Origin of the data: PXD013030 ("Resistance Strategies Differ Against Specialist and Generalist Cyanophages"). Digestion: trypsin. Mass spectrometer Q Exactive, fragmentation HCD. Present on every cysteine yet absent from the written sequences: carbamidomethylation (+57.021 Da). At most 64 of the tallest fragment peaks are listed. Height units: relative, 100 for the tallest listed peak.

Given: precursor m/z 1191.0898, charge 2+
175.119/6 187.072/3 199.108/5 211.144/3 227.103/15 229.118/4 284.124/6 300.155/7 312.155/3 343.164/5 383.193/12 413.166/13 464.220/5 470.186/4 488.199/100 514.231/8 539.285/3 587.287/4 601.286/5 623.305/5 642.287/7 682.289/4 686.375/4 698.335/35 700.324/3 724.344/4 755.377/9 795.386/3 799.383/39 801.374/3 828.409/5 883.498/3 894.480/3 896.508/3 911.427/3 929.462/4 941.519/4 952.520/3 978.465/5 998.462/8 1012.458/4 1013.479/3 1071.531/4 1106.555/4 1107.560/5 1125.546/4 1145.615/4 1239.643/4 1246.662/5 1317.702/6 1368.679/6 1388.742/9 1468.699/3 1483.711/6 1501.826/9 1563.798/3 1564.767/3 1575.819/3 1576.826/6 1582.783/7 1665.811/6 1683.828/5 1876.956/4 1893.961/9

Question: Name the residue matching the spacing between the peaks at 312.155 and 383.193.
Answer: Taking the difference yields 71.038, in agreement with alanine (A), residue mass 71.037.

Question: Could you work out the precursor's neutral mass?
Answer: The calculation (m/z − 1.00728) × 2 returns 2380.165 Da.

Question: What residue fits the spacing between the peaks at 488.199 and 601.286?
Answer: For a gap of 113.087, the match is leucine or isoleucine (L/I), with residue mass 113.084.

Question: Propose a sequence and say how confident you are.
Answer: [Gln->pyro-Glu]-QSLAMQLNEKLEDVTPLPEGEG (90%)

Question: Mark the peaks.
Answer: 187.072 y2-H2O, 199.108 internal TP, 211.144 internal PL, 227.103 internal PE, 284.124 internal PEG, 312.155 b3, 383.193 b4, 413.166 internal PEGE, 470.186 y5-H2O, 488.199 y5, 514.231 b5, 601.286 y6, 623.305 internal PLPEGE, 642.287 b6, 698.335 y7, 755.377 b7, 799.383 y8, 998.462 b9, 1013.479 y10, 1239.643 b11, 1368.679 b12, 1483.711 b13, 1564.767 b14-H2O, 1582.783 b14, 1665.811 b15-H2O, 1683.828 b15, 1893.961 b17

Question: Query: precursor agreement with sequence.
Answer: We calculate m/z 1191.0807, so the error is +7.7 ppm.